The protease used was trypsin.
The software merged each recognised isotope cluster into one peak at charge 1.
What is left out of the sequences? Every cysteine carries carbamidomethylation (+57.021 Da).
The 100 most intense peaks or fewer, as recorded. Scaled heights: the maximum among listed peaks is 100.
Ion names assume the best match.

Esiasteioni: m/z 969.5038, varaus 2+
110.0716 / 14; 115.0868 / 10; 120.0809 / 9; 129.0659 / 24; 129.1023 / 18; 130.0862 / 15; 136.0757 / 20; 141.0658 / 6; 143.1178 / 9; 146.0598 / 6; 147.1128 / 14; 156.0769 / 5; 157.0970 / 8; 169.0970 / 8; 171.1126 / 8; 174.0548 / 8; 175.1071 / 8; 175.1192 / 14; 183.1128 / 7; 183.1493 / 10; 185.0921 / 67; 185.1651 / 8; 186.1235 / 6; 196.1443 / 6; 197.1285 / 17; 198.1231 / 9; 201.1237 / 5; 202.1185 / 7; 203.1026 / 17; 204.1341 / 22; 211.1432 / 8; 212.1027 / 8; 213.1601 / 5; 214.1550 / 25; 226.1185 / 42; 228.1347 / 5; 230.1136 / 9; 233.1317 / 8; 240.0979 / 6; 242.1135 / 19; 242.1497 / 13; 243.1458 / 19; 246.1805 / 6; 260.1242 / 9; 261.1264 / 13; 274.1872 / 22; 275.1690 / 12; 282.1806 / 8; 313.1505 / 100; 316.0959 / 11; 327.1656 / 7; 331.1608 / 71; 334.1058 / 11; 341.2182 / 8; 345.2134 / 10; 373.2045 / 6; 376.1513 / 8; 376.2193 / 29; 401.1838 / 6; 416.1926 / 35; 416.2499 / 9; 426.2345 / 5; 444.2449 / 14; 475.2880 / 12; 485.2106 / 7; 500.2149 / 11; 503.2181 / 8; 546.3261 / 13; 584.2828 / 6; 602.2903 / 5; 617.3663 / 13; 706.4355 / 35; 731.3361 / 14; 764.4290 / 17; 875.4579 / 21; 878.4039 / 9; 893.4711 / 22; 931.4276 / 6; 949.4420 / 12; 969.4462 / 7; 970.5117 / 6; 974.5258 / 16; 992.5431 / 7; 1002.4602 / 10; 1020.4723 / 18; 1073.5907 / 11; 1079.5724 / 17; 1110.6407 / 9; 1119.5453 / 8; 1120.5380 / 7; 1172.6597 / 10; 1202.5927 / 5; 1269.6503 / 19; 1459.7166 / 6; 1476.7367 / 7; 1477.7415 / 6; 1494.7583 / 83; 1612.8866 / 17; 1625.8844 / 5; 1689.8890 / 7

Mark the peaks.
313.1505	b3-H2O
1494.7583	y14
331.1608	b3
185.0921	b2-H2O
226.1185	int(PQ)
416.1926	int(PQW[+3.9949])
376.2193	y4
214.1550	int(QI-CO)
129.0659	int(AG)
204.1341	y2
893.4711	y9
875.4579	y9-H2O
1269.6503	y12
129.1023	y1-H2O
203.1026	b2
1079.5724	y11
764.4290	y8
974.5258	y10-H2O
130.0862	y1-NH3
731.3361	int(PQW[+3.9949]SVE)
147.1128	y1
444.2449	b4
546.3261	y6
242.1497	int(QI)
617.3663	y7
275.1690	y3
475.2880	y5
183.1493	int(IP-CO)
143.1178	int(AV-CO)
120.0809	imm(F)
230.1136	int(TQ)
198.1231	int(PQ-CO)
416.2499	a4
212.1027	int(TQ-H2O)
175.1071	a2
171.1126	int(AV)
211.1432	int(IP)
992.5431	y10
183.1128	int(VT-H2O)
202.1185	int(TQ-CO)
1476.7367	y14-H2O
1477.7415	y14-H2O M+1
186.1235	y2-H2O
426.2345	b4-H2O
201.1237	int(VT)
602.2903	int(PQW[+3.9949]SV)

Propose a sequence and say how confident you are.
TTQIPQW[+3.9949]SVEFAAVTAGK
Probability correct: 90%

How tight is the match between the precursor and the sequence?
Calc. m/z 969.5020, error +1.9 ppm.